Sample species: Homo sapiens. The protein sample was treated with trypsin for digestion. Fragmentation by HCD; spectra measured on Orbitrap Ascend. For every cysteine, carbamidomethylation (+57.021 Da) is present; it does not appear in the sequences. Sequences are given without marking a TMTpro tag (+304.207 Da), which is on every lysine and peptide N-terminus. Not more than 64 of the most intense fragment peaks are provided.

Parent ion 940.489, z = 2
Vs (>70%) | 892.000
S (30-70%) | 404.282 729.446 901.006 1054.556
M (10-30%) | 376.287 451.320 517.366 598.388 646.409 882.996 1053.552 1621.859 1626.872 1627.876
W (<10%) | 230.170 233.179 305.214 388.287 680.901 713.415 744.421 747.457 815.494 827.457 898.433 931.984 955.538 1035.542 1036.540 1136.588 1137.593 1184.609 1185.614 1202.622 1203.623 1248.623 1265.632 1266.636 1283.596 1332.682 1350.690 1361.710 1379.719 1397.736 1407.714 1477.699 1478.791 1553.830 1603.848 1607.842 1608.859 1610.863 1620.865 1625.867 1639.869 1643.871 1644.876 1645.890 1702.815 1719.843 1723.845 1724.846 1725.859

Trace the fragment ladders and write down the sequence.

Given a precursor m/z of 940.489 and a charge of 2+, the neutral mass equals 1878.963 Da.

Stepping through the y ions from the C-terminus, beginning from water plus a proton (19.018):
y1 451.320: +432.302 = K(+304.21)
y2 598.388: +147.068 = F
y3 713.415: +115.027 = D
y4 827.457: +114.042 = N
y6 1053.552: +226.095 = a gap, perhaps E + P
The last y ion falls 826.42 short of MH+, which corresponds to unidentified residues

Reading the b ions from the N-terminus, with a proton (1.007) as the start:
b1 404.282: +403.275 = V with the terminal +304.21
b2 517.366: +113.084 = L/I
b3 646.409: +129.043 = E

Between the cleavages of b 646.409 and y 1053.552, by the precursor mass: 181.02 = T(+79.97)

Together the steps give VLET[Phospho]<gap 226.095>NDFK, with each open stretch written as its mass. L = Leu or Ile.

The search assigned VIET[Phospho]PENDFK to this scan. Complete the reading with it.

PE accounts for the 226.095 gap (calc. 226.095).
Peptide mass: 1878.963 Da (calculated).

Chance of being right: 99%
Fragment annotation:
- y1 +K, 451.320
- y2 +F, 598.388
- y3 +D, 713.415
- y4 +N, 827.457
- y6 +PE, 1053.552
- b1 +V, 404.282
- b2 +I, 517.366
- b3 +E, 646.409
- y6-H2O, 1035.542
- y7-H3PO4, 1136.588
- y8-H3PO4, 1265.632
- b4-H3PO4, 729.446
- b6-H3PO4, 955.538
- b8-H3PO4, 1184.609
- a1, 376.287
- intact tag, 305.214